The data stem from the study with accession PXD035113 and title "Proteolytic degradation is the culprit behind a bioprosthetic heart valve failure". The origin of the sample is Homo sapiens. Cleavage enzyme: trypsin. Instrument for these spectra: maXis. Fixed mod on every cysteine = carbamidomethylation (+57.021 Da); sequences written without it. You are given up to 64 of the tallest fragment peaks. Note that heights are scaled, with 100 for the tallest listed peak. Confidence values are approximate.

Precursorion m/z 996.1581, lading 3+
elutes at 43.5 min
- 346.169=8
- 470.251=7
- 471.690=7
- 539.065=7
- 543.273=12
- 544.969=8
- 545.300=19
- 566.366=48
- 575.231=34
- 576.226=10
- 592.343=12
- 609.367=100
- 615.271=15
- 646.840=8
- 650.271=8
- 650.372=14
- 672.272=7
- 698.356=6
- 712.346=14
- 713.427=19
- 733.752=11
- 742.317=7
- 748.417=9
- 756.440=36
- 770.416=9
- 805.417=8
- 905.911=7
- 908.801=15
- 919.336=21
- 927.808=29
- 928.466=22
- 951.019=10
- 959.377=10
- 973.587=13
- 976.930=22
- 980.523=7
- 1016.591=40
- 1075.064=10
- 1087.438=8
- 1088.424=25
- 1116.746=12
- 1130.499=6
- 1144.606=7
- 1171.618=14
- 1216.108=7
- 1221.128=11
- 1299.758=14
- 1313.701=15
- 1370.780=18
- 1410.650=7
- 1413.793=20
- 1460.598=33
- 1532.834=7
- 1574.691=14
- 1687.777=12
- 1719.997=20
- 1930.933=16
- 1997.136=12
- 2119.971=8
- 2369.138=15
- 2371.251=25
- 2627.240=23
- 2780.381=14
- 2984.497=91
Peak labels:
609.367 y5
756.440 y6 +F
1016.591 y8 +FL
1299.758 y11 +PSV
650.372 y11^2
1413.793 y13 +GG
575.231 b5
672.272 b6 +P
919.336 b8 +SC
1087.438 b10 +PA
1460.598 b13 +PEF
592.343 y5-17
Assignment: YGPPCPSCPAPEFLGGPSVFLFPPK(+43.01)PK
Probability: 35%
Observed mass: 2985.452 Da